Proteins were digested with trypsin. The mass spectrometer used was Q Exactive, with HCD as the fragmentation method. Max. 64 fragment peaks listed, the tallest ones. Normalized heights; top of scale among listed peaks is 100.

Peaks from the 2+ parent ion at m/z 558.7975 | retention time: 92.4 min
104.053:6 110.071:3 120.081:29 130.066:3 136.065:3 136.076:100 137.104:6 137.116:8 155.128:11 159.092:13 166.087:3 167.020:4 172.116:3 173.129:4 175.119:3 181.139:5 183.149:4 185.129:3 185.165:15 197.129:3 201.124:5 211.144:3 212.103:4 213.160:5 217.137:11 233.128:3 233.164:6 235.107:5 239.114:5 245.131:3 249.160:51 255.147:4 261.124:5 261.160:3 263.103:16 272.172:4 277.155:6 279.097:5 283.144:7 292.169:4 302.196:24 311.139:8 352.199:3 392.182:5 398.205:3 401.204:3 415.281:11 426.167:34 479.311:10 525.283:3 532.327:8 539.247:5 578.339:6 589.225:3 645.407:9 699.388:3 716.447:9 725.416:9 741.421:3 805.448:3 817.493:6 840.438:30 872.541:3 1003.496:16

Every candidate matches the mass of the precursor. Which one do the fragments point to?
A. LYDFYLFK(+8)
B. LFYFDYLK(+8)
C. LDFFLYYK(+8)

Choice A (LYDFYLFK(+8)). Ion matches (b and y): 10 for A, 3 for B and 2 for C.

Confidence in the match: secure, 99%
Peaks accounted for:
| m/z | ion |
|---|---|
| 120.081 | imm F |
| 136.076 | imm Y |
| 137.116 | y(1)-H2O |
| 155.128 | y(1) |
| 233.164 | internal LF-CO |
| 235.107 | internal DF-CO |
| 249.160 | a(2) |
| 261.160 | internal LF |
| 263.103 | internal DF |
| 277.155 | b(2) |
| 279.097 | internal YD |
| 283.144 | internal FY-CO |
| 302.196 | y(2) |
| 311.139 | internal FY |
| 392.182 | b(3) |
| 415.281 | y(3) |
| 426.167 | internal YDF |
| 539.247 | b(4) |
| 578.339 | y(4) |
| 725.416 | y(5) |
| 840.438 | y(6) |
| 1003.496 | y(7) |